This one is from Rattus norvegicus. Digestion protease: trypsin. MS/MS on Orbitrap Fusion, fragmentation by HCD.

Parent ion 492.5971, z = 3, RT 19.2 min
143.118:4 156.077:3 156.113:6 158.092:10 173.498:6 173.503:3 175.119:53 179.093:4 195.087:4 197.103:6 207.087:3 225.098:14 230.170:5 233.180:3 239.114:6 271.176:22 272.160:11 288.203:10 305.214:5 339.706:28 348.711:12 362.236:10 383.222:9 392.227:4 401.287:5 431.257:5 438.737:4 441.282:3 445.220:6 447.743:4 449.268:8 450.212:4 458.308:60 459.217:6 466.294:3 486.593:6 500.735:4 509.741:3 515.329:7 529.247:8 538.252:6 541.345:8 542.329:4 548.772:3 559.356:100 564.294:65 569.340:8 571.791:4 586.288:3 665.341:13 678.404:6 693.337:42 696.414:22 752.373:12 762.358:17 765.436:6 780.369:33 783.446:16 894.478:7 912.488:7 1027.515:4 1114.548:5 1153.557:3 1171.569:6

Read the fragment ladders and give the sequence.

With a charge of 3+, the precursor at m/z 492.5971 amounts to 1474.769 Da as a neutral molecule.

Take water plus a proton (19.018) as the start and read the y series from the C-terminus:
y1 175.119: +156.101 = R
y2 288.203: +113.084 = L/I
y3 401.287: +113.084 = L/I
y4 458.308: +57.021 = G
y5 559.356: +101.048 = T
y6 696.414: +137.058 = H
y7 783.446: +87.032 = S
y8 912.488: +129.042 = E
y9 1027.515: +115.027 = D
y10 1114.548: +87.033 = S
End of the y ladder to MH+: 361.23 = G with the terminal +304.21

b ions: N-terminus first, starting mass one proton (1.007):
b1 362.236: +361.229 = G with the terminal +304.21
b2 449.268: +87.032 = S
b3 564.294: +115.026 = D
b4 693.337: +129.043 = E
b5 780.369: +87.032 = S

The match is [TMTpro]-GSDESHTGILR (calculated mass 1474.770 Da). The mass differences alone cannot distinguish L from I.

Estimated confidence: near certain
Assignments:
ion	m/z
y5+	559.356
b3+	564.294
y4+	458.308
y1+	175.119
b4+	693.337
b5+	780.369
y6-H2O++	339.706
y2-NH3+	271.176
y6+	696.414
b5-H2O+	762.358
y7+	783.446
SH internal	225.098
a4+	665.341
y6++	348.711
a5+	752.373
TGI internal	272.160
y1-NH3+	158.092
y2+	288.203
b1+	362.236
y7-H2O++	383.222
b2+	449.268
y5-H2O+	541.345
b8-H2O++	529.247
y8-H2O+	894.478
y8+	912.488
HT internal	239.114
SH-CO internal	197.103
precursor-H2O+++	486.593
b8++	538.252
b6++	459.217
y7-H2O+	765.436
y6-H2O+	678.404
y10+	1114.548
intact tag	305.214
y3+	401.287
b2-H2O+	431.257
b7-H2O++	500.735
b6-H2O++	450.212
y5-NH3+	542.329
y9+	1027.515
y8-H2O++	447.743
y7++	392.227
SH-H2O internal	207.087
y4-NH3+	441.282
y10-H2O++	548.772
b7++	509.741